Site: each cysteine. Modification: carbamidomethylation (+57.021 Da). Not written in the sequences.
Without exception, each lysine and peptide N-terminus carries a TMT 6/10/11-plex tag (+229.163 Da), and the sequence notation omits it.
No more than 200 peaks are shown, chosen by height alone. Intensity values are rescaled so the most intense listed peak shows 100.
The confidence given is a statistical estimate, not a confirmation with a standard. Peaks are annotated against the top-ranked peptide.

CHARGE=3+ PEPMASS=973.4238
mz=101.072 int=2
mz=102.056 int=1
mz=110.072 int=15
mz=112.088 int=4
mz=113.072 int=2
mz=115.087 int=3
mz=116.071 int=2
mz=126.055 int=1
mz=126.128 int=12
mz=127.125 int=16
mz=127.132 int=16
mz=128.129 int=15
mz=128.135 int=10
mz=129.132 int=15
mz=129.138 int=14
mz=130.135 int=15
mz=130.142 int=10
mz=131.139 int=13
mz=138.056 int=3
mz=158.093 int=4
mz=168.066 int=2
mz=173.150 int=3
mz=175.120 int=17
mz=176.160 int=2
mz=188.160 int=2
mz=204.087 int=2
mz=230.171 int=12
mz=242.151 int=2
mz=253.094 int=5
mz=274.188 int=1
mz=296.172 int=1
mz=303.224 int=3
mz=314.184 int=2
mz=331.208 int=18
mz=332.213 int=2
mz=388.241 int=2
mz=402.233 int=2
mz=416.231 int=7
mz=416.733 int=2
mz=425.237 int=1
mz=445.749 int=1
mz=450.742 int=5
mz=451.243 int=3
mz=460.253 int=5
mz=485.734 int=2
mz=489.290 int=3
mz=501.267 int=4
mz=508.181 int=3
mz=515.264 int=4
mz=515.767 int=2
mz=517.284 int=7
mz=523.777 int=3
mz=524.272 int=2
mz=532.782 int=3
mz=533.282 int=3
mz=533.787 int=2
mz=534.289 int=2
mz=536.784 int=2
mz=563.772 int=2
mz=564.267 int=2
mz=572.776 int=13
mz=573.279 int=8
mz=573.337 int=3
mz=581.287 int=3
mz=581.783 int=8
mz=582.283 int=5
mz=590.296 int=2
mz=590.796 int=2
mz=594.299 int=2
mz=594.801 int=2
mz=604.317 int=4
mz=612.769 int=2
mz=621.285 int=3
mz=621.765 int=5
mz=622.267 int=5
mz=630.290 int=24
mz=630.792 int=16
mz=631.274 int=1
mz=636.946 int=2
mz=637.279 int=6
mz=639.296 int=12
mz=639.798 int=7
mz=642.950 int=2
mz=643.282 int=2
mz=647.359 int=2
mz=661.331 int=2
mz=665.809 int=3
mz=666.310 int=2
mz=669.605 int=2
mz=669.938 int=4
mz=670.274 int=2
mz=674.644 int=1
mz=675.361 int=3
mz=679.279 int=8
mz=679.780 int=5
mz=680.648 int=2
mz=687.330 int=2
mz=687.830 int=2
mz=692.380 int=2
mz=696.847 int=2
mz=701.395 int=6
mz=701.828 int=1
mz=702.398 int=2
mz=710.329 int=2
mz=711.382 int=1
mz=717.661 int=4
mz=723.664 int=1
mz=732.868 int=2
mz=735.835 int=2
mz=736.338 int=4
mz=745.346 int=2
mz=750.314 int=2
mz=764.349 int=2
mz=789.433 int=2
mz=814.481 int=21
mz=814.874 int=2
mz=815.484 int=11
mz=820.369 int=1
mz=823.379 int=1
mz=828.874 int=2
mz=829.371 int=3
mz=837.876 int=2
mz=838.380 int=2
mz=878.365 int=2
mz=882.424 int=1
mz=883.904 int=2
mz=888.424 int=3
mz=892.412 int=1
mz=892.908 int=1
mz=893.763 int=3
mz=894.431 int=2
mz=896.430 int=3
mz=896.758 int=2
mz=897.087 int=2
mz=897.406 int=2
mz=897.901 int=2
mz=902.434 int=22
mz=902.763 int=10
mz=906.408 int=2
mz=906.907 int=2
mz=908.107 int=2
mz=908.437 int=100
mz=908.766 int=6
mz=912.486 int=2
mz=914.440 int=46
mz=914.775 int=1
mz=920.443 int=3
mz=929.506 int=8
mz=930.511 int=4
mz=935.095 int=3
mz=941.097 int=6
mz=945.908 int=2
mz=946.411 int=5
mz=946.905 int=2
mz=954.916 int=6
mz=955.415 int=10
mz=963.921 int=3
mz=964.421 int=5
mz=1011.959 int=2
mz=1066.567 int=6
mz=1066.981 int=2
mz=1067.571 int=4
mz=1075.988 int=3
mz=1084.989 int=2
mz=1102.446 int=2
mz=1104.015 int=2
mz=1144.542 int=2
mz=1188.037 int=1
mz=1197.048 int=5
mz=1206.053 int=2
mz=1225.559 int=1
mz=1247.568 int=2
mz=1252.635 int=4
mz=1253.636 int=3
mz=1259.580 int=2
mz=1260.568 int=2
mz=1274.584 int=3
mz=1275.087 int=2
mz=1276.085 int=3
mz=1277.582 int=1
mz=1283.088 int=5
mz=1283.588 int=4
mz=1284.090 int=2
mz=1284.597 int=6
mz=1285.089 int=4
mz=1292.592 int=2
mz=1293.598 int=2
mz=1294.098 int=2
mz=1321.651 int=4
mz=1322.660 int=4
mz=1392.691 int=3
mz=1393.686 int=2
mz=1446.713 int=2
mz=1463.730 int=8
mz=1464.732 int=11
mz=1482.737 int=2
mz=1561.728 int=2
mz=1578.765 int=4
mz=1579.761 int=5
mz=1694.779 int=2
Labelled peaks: 101.072 immonium Q, 102.056 immonium E, 110.072 immonium H, 112.088 immonium R-NH3, 126.128 tag reporter, 127.125 tag reporter, 127.132 tag reporter, 128.129 tag reporter, 128.135 tag reporter, 129.132 tag reporter, 129.138 tag reporter, 130.135 tag reporter, 130.142 tag reporter, 131.139 tag reporter, 158.093 y1-NH3, 175.120 y1, 230.171 intact tag, 274.188 y2, 303.224 a1, 314.184 y3-NH3, 331.208 y3, 332.213 y3 M+1, 388.241 b2, 416.231 b6 2+, 416.733 b6 2+ M+1, 450.742 b7-H3PO4 2+, 451.243 b7-H3PO4 2+ M+1, 460.253 y4, 489.290 a3, 515.264 b8-H3PO4 2+, 515.767 b8-H3PO4 2+ M+1, 517.284 b3, 572.776 b9-H3PO4 2+, 573.279 b9-H3PO4 2+ M+1, 573.337 y5, 604.317 b4, 621.765 b9 2+, 622.267 b9 2+ M+1, 630.290 b10-H3PO4 2+, 630.792 b10-H3PO4 2+ M+1, 661.331 y12-H3PO4 2+, 665.809 b11-H3PO4 2+, 666.310 b11-H3PO4 2+ M+1, 679.279 b10 2+, 679.780 b10 2+ M+1, 696.847 y13-H3PO4 2+, 701.395 y6, 702.398 y6 M+1, 750.314 b12 2+, 814.481 y7, 815.484 y7 M+1, 912.486 y8-NH3, 929.506 y8, 930.511 y8 M+1, 1066.567 y9, 1067.571 y9 M+1, 1144.542 b9-H3PO4, 1252.635 y11, 1253.636 y11 M+1, 1259.580 b10-H3PO4, 1321.651 y12-H3PO4, 1322.660 y12-H3PO4 M+1, 1392.691 y13-H3PO4, 1393.686 y13-H3PO4 M+1, 1463.730 y14-H3PO4, 1464.732 y14-H3PO4 M+1, 1578.765 y15-H3PO4, 1579.761 y15-H3PO4 M+1
Top hit: TGESARS(+79.97)EDDAAS(+79.97)GEHDIQIEGVR
Probability correct: 0.99
Modifications: phosphorylation on S7 and phosphorylation on S13
Matched intensity: 48%
Bond coverage: 17 of 23
Protein: Synaptic vesicle 2-related protein (Svop, Q8BFT9)
Neutral mass: 2917.250 Da
Order not shown by the fragments: T1-G2, A5-R6, S7-D9, G14-E15

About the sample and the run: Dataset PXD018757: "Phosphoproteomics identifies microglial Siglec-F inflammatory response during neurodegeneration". The sample analysed here came from Mus musculus. The sample: method: TMT labelled, phosphopeptide enrichment, LC-MS/MS. Enzyme used for proteolysis: trypsin. Fragmentation = HCD.